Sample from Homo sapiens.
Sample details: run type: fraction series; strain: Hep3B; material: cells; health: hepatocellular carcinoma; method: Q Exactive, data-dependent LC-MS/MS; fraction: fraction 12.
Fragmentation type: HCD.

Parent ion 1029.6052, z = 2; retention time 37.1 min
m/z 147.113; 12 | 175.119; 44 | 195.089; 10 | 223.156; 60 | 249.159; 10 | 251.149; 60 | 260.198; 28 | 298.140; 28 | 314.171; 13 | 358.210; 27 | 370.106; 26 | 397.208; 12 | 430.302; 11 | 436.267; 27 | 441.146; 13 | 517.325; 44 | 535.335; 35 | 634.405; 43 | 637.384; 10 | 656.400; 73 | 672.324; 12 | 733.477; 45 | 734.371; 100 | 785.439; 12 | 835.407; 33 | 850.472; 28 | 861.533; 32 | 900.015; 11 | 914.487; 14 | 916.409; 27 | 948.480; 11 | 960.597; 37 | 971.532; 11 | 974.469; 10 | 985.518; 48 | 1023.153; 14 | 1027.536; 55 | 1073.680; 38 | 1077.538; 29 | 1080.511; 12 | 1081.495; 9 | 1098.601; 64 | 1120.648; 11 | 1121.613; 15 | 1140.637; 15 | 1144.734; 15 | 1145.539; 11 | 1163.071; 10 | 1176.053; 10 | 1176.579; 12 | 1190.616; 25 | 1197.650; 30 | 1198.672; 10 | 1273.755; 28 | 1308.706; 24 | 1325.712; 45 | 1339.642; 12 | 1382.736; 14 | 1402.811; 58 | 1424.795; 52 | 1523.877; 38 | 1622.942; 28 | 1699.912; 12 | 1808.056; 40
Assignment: HIGKVVVQVLAEEPEAVLK
Est. probability: 0.99
Elemental formula: C94H160N24O27
Monoisotopic mass: 2057.1885 Da
Precursor error: +3.6 ppm
Share of listed intensity explained: 66%
Bonds covered: 15 of 18
Source protein: Fatty acid synthase (FASN, P49327)
Stretches of unproven order: H1-I2, G3-K4, P14-E15
Fragment assignments:
- y6, 656.400
- y10, 1098.601
- b2, 251.149
- a2, 223.156
- b13, 1402.811
- y13, 1424.795
- y9, 985.518
- b7, 733.477
- y12, 1325.712
- b5-H2O, 517.325
- b6, 634.405
- y17, 1808.056
- y14, 1523.877
- b10, 1073.680
- b9, 960.597
- b5, 535.335
- b8, 861.533
- y11, 1197.650
- y15, 1622.942
- b12, 1273.755
- b16²⁺, 850.472
- y2, 260.198
- int(PEA), 298.140
- b4, 436.267
- y12-NH3, 1308.706
- b11, 1144.734
- y8, 914.487
- int(LAE), 314.171
- int(PEAV), 397.208
- y7, 785.439
- y1, 147.113
- b16, 1699.912
- b17²⁺, 900.015
- y4, 430.302
- b12²⁺, 637.384